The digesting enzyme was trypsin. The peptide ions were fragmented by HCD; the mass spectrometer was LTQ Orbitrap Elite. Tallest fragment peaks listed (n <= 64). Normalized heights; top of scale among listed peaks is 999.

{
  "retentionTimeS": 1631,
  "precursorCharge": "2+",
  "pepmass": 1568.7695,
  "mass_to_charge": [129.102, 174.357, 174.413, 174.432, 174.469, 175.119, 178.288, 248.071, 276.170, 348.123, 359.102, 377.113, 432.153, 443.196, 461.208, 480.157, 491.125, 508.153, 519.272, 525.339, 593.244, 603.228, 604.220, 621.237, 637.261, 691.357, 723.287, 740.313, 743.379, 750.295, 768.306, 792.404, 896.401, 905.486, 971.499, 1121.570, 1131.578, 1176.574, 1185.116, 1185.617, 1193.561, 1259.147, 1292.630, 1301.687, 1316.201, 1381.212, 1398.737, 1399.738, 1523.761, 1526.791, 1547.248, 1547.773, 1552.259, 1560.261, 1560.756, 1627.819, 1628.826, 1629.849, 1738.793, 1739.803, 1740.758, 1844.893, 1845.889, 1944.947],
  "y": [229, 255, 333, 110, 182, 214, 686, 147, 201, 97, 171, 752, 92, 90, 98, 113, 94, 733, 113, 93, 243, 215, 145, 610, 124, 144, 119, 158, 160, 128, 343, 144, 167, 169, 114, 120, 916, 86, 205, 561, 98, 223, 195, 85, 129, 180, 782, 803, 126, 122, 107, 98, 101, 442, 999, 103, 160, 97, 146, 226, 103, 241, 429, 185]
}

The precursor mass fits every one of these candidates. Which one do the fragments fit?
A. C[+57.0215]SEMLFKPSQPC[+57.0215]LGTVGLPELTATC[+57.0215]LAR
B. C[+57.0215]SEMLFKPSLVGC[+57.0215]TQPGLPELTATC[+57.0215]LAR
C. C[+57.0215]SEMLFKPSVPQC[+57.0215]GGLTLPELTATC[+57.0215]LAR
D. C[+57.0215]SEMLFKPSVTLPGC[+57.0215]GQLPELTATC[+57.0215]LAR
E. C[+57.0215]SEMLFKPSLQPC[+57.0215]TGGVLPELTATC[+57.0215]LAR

Option B.

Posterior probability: 99%
Peak annotations: parent-NH3++ iso1 (1560.76), y10+ (1131.58), y13+ iso1 (1399.74), y13+ (1398.74), b3+ (377.11), b4+ (508.15), b5+ (621.24), y22++ iso1 (1185.62), parent-NH3++ (1560.26), y17+ iso1 (1845.89), b6+ (768.31), a5+ (593.24), y17+ (1844.89), b15+ iso1 (1739.80), b5-H2O+ (603.23), y1+ (175.12), y22++ (1185.12), internal FK (276.17), b11+ (1292.63), b3-H2O+ (359.10), y8+ (905.49), b7+ (896.40), a6+ (740.31), b2+ (248.07), b15+ (1738.79), y7+ (792.40), y6+ (691.36), b6-H2O+ (750.30), y14+ (1526.79), y4+ (519.27), a4+ (480.16), internal SEML (461.21), b10+ (1193.56), internal SEM (348.12), y12+ (1301.69)